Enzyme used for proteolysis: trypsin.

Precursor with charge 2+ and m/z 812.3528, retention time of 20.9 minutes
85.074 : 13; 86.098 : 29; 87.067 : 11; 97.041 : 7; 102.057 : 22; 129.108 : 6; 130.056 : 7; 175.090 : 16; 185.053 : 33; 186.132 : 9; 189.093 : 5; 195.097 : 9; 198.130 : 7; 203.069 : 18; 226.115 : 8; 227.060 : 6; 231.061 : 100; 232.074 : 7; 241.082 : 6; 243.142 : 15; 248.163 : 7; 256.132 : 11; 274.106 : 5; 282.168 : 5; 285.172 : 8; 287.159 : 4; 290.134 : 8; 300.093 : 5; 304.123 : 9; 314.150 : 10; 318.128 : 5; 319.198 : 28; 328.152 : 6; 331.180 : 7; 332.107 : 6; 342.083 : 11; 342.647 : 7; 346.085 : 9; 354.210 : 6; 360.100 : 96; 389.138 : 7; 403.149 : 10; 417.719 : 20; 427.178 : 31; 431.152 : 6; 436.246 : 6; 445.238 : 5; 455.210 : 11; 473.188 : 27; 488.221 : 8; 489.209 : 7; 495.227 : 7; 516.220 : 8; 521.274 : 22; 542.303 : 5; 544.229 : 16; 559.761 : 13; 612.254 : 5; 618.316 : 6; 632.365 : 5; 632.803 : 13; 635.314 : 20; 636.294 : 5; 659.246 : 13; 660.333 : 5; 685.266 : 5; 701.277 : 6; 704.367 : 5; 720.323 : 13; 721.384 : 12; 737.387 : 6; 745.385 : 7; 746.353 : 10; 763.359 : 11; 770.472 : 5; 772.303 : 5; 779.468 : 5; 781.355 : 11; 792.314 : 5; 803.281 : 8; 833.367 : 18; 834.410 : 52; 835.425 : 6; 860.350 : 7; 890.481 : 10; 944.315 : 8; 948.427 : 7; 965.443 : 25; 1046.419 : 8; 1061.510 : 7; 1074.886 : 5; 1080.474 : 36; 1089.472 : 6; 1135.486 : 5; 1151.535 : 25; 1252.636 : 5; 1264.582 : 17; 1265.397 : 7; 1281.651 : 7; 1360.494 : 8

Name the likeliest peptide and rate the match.
DDELADMAQNW(+15.99)ATK - 99%

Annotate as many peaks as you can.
{"b2": 231.061, "b3": 360.100, "y7": 834.410, "y9": 1080.474, "L/I immonium": 86.098, "y3": 319.198, "b4": 473.188, "y8": 965.443, "y10": 1151.535, "y4": 521.274, "E immonium": 102.057, "y5": 635.314, "y7^2": 417.719, "a2": 203.069, "y11": 1264.582, "b5": 544.229, "b6": 659.246, "y11^2": 632.803, "y6": 763.359, "b3-H2O": 342.083, "internal-AQN": 314.150, "y6-NH3": 746.353, "internal-AQNW(+15.99)": 516.220, "internal-NW(+15.99)AT": 489.209, "y8-NH3": 948.427, "y2": 248.163, "y6-H2O": 745.385, "y7+i": 835.425, "a3": 332.107, "b7-H2O": 772.303}

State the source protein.
CRISP/Allergen/PR-1 (LOC107964911, A0A7M7IJI5), residues 76 to 89 (not unique: other genes encoding it, 1).

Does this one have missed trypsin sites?
No missed sites.

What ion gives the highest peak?
At m/z 231.061: b2, corresponding to the first 2 residues (DD), charge 1+.